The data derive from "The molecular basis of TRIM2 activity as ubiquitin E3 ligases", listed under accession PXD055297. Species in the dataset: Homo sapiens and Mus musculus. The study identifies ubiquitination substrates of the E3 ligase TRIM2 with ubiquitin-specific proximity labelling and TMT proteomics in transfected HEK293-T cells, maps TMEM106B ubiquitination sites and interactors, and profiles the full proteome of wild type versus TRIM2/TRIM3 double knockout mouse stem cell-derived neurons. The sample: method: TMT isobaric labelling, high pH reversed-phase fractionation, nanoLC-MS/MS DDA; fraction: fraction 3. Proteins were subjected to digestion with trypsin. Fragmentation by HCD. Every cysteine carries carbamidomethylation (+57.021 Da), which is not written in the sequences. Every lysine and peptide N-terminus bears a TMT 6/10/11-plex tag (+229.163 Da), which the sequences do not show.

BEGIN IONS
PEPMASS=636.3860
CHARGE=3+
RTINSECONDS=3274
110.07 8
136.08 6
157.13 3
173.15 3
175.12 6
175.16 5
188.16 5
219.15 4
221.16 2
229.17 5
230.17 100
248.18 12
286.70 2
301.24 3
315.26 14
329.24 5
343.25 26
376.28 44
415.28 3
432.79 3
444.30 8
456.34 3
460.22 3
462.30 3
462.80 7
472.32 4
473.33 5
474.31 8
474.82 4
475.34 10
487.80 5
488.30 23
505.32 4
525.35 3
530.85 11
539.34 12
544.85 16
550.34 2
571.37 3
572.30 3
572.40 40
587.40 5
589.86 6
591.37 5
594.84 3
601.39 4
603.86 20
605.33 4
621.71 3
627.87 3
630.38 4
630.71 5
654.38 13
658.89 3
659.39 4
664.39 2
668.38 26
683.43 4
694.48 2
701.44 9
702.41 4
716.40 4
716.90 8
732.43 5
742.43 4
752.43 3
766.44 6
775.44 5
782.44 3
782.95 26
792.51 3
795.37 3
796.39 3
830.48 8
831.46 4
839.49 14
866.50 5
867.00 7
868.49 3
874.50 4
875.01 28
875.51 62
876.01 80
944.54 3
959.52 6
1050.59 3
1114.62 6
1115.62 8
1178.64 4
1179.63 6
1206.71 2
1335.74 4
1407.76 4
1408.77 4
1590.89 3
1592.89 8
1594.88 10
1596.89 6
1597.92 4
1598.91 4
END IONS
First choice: ITFKEEEPVK
Confidence in the match: 99%
Lower-ranked matches: -
Modifications: only the fixed ones
Molecular formula: C80[13C]12H150N15[15N]3O24
Intensity explained: 43%
What each peak is:
- y1, 376.28
- y2, 475.34
- y3, 572.40
- y3++, 286.70
- y4, 701.44
- y5, 830.48
- y6, 959.52
- y7++, 658.89
- y8++, 732.43
- y9++, 782.95
- b1, 343.25
- b2, 444.30
- b3, 591.37
- b4++, 474.82
- b5++, 539.34
- b6, 1206.71
- b6++, 603.86
- b7++, 668.38
- b8++, 716.90
- b9++, 766.44
- y4-H2O, 683.43
- a1, 315.26
- precursor-H2O+++, 630.38
- precursor-NH3+++, 630.71
- whole tag, 230.17
- y7++ isotope, 659.39